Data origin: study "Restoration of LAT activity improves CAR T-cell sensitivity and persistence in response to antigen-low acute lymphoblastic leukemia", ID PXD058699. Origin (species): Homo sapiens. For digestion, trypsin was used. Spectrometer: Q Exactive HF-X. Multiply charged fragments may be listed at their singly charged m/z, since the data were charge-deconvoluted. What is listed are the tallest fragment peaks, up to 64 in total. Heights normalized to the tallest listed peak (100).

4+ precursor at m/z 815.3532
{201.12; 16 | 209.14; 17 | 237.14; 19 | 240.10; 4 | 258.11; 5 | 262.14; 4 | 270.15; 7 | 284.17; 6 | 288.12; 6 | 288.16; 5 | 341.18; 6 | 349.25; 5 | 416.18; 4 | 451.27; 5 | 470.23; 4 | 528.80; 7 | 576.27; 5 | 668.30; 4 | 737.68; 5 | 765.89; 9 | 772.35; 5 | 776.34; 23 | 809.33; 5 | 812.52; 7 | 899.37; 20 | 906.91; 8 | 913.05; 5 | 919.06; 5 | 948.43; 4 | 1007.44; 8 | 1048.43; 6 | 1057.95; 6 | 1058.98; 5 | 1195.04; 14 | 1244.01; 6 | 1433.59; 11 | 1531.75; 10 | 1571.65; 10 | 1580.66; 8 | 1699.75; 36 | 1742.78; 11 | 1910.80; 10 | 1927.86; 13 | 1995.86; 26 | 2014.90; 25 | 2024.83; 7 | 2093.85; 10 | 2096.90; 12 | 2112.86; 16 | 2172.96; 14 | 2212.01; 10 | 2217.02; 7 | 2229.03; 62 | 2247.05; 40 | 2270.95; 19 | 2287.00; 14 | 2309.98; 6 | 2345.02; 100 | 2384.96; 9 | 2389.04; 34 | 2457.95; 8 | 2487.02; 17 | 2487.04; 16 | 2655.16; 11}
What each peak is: b2 = 201.12, y2 = 262.14, b3-H2O = 270.15, internal-SAE = 288.12, b3 = 288.16, b4-H2O = 341.18, internal-SAEQ = 416.18, b5-H2O = 470.23, y5 = 576.27, y15²⁺ = 899.37, y16-H3PO4²⁺ = 906.91, y8 = 948.43, y18-NH3²⁺ = 1048.43, y22-H3PO4²⁺ = 1195.04, y22²⁺ = 1244.01, y13 = 1571.65, y15-H3PO4 = 1699.75, y16 = 1910.80, y17-H3PO4 = 1927.86, b20 = 2014.90, y18 = 2112.86, y20-H3PO4 = 2172.96, y20 = 2270.95, y22-H3PO4 = 2389.04, y22 = 2487.02
Best candidate: SLSAEQGVTDGTSDIPERGNT[+79.9663]DKEDNAEDK 0.90
Modifications: phosphorylation on T21; Molecular formula: C126H205N38O61P; Calculated monoisotopic mass: 3257.3845 Da; Precursor mass error: -0.2 ppm; Bonds covered: 12 of 29; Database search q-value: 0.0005; Protein match: Chromodomain-helicase-DNA-binding protein 6 (CHD6, Q8TD26); Residues: 1319-1348; Species: Homo sapiens; Observed mass: 3257.384 Da; Stretches of unproven order: S1-L2, A4-V8, T9-D10, G11-T12, S13-D14, P16-E17, R18-N20, T21-D22, K23-D25, N26-E28, D29-K30